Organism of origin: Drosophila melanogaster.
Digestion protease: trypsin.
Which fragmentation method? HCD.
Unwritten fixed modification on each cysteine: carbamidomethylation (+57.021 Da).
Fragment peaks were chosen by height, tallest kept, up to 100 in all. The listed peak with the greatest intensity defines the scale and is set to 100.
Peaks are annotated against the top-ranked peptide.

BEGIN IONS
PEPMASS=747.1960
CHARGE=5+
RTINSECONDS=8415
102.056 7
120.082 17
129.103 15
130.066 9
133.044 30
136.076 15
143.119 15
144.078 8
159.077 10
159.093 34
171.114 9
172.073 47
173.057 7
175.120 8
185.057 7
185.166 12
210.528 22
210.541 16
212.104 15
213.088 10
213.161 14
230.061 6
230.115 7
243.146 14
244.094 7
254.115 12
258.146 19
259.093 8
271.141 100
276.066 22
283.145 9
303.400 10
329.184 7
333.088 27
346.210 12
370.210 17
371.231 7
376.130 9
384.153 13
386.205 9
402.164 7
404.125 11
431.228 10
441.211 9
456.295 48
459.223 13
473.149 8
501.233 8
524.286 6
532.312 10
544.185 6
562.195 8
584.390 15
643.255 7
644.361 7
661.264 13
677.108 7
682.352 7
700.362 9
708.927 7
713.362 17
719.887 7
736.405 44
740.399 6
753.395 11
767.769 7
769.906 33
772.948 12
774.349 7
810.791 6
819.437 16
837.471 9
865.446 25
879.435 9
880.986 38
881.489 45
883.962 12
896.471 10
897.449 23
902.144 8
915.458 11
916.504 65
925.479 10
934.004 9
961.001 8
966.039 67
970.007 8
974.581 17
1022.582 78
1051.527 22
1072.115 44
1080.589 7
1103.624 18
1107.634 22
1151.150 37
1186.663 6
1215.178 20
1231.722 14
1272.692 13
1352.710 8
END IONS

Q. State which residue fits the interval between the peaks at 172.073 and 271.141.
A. Gap: 99.068 | Match: valine (V) | Residue mass: 99.068

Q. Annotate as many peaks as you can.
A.
102.056,Imm-E
133.044,Imm-C(cam)
136.076,Imm-Y
143.119,int GI-CO
144.078,a2+
159.077,int GT
171.114,int GI
172.073,b2+
173.057,int DG
175.120,y1+
185.166,int VI-CO
212.104,int TAG-H2O
213.161,int VI
230.115,int TAG
243.146,a3+
244.094,int DGA
254.115,b3-NH3+
258.146,int KE
259.093,int EE
271.141,b3+
276.066,int CD
329.184,int VTAG
333.088,int CDG
370.210,b4+
371.231,int LKE
404.125,int CDGA
456.295,y4+
524.286,b6-H2O+
584.390,y5+
644.361,y17+++
682.352,b8-H2O+
700.362,b8+
753.395,b9-H2O+
767.769,y21+++
772.948,y13++
837.471,y14++
880.986,y15++
881.489,y15++ iso1
897.449,b11-H2O+
902.144,y25+++
915.458,b11+
916.504,y16++
966.039,y17++
974.581,y8+
1022.582,y18++
1072.115,y19++
1103.624,y9+
1107.634,y20++
1151.150,y21++
1186.663,y22++
1215.178,y23++
1231.722,y10+
1272.692,y24++
1352.710,y25++

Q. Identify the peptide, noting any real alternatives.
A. NGVVTAGTASGICDGASAVIVASEEALKEYNLKPLAR (very high)

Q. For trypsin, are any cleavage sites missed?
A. 1, located after K28.

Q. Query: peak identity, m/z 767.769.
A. The annotation at m/z 767.769 is y21+++, which stands for the last 21 residues (SAVIVASEEALKEYNLKPLAR), charge 3+.

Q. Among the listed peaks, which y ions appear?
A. y1, y4, y5, y8, y9, y10, y13, y14, y15, y16, y17, y18, y19, y20, y21, y22, y23, y24 and y25.